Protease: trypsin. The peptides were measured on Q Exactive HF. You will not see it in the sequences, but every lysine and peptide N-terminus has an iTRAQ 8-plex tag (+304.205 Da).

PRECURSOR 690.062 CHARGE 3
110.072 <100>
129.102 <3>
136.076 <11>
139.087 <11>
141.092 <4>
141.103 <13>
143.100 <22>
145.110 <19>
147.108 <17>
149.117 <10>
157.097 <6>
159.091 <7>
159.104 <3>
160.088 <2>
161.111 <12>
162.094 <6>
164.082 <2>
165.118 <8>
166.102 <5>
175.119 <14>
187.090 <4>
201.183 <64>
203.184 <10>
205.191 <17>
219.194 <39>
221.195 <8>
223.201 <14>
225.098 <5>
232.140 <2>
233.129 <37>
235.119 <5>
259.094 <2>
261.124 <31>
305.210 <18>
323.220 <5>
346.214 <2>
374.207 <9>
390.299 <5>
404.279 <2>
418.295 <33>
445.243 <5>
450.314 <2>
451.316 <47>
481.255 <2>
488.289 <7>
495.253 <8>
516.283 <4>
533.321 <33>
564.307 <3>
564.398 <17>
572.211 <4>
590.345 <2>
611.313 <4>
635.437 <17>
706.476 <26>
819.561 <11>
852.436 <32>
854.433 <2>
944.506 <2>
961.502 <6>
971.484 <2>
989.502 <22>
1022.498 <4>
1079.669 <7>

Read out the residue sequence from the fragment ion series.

The precursor at m/z 690.062 with charge 3+ has a neutral mass of 2067.164 Da.

y ladder (C-terminus first), start = water + proton (19.018):
y1 451.316: +432.298 = K(+304.21)
y2 564.398: +113.082 = L/I
y3 635.437: +71.039 = A
y4 706.476: +71.039 = A
y5 819.561: +113.085 = L/I
y7 1079.669: +260.108 = a gap, perhaps L/I + M(+15.99), or P + Y
From the last y ion to the intact peptide (MH+): 988.50 = unidentified residues

Here is the b series, read from the N-terminus and starting from a proton (1.007):
b1 418.295: +417.288 = L/I with the terminal +304.21
b2 533.321: +115.026 = maybe D
b3 590.345: +57.024 = G
b5 852.436: +262.091 = a gap, perhaps D + F, or M + M
b6 989.502: +137.066 = H

Reading, N- to C-terminus: L{115.026}G{262.091}H{260.108}LAALK (unresolved stretches are given as masses). Leu and Ile weigh the same, so both are written L.

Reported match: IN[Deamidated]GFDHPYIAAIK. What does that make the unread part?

115.026 = N[Deamidated] (calculated 115.027)
262.091 = FD (calculated 262.095)
260.108 = PY (calculated 260.116)
Calculated mass 2067.161 Da; observed 2067.164 Da.

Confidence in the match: secure
Peak identities: immonium H at 110.072 | y1 at 451.316 | int PY-28 at 233.129 | b2 at 533.321 | b1 at 418.295 | b5 at 852.436 | int PY at 261.124 | y4 at 706.476 | b6 at 989.502 | whole tag at 305.210 | y3 at 635.437 | y2 at 564.398 | immonium Y at 136.076 | y5 at 819.561 | int PYI at 374.207 | b6^2 at 495.253 | y7 at 1079.669 | a6 at 961.502 | int PYIA at 445.243 | int HP at 235.119 | a1 at 390.299 | int PYIAA at 516.283 | b6-18 at 971.484 | b3 at 590.345